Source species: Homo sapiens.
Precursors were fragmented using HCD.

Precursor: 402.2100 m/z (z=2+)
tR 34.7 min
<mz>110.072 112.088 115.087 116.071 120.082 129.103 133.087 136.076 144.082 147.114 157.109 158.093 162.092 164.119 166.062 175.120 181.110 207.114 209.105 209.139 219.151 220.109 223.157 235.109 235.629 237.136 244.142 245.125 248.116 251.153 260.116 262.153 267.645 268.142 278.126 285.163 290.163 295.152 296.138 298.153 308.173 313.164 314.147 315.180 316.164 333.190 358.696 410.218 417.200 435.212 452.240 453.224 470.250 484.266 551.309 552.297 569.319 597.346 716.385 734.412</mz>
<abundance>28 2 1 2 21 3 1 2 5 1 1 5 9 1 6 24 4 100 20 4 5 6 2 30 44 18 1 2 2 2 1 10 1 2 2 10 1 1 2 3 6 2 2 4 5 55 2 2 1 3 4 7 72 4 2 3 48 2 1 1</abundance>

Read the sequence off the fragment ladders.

A precursor at m/z 402.2100 with charge 2+ means a neutral mass of 802.405 Da.

y series | from C-terminus | start H2O + H+ (19.018):
y1 175.120: +156.102 = R
y2 262.153: +87.033 = S
y3 333.190: +71.037 = A
y4 470.250: +137.060 = H
y5 569.319: +99.069 = V
y6 716.385: +147.066 = F
Delta (MH+ - last y): 87.03 = S

The match is SFVHASR (calculated mass 802.409 Da).

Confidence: fairly high
Ion assignments: 175.12 y1 | 262.15 y2 | 333.19 y3 | 470.25 y4 | 235.63 y4^2 | 569.32 y5 | 285.16 y5^2 | 716.39 y6 | 358.70 y6^2 | 235.11 b2 | 157.11 y1-H2O | 158.09 y1-NH3 | 244.14 y2-H2O | 245.13 y2-NH3 | 315.18 y3-H2O | 452.24 y4-H2O | 551.31 y5-H2O | 552.30 y5-NH3 | 316.16 b3-H2O | 453.22 b4-H2O | 207.11 a2 | 181.11 internal-HA-CO | 209.11 internal-HA | 209.14 internal-VH-CO | 237.14 internal-VH | 278.13 internal-HAS-H2O | 296.14 internal-HAS | 308.17 internal-VHA | 110.07 immonium H | 112.09 immonium R-NH3 | 120.08 immonium F